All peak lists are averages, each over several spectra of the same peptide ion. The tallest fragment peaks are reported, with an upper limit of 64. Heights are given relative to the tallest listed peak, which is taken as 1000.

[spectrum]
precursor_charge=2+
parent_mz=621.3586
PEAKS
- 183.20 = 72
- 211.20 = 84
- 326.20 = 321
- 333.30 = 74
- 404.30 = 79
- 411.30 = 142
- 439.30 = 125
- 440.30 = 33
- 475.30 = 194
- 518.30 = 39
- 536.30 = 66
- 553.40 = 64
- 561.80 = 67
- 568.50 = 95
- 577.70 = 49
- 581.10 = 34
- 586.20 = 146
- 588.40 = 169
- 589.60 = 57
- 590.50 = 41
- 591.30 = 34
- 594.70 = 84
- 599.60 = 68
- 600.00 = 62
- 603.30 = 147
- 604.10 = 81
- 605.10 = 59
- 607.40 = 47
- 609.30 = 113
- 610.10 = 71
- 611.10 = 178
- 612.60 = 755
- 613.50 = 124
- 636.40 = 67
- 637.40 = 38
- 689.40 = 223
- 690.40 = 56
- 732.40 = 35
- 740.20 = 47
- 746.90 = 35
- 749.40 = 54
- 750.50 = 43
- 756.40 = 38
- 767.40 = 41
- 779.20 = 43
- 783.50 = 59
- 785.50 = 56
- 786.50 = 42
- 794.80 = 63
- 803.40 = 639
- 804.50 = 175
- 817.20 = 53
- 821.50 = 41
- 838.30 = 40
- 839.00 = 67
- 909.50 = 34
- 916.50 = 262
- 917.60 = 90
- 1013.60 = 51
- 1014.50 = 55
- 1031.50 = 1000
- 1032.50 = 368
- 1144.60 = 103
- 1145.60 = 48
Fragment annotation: 333.30 y3 +SVK; 404.30 y4 +A; 475.30 y5 +A; 588.40 y6 +I; 689.40 y7 +T; 803.40 y8 +N; 916.50 y9 +I; 1031.50 y10 +D; 1144.60 y11 +L; 211.20 b2 +PL; 326.20 b3 +D; 439.30 b4 +I; 553.40 b5 +N; 767.40 b7 +TI; 909.50 b9 +AA; 785.50 y8-H2O; 1013.60 y10-H2O; 1014.50 y10-NH3; 536.30 b5-NH3; 636.40 b6-H2O; 749.40 b7-H2O; 821.50 b8-NH3; 183.20 a2; 411.30 a4; 612.60 precursor-H2O++; 440.30 b4 iso1; 589.60 y6 iso1; 690.40 y7 iso1; 804.50 y8 iso1; 917.60 y9 iso1; 1032.50 y10 iso1; 1145.60 y11 iso1
Call: PLDINTIAASVK
Est. probability: 99%
Mods: none
Monoisotopic mass: 1240.7027 Da
Share of listed intensity explained: 72%
Bond coverage: 9 of 11
Organism: Schizosaccharomyces pombe

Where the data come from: Sample source (organism): Schizosaccharomyces pombe. Precursor fragmentation: CID. Fragments were measured at unit resolution, so match them within 0.5 m/z.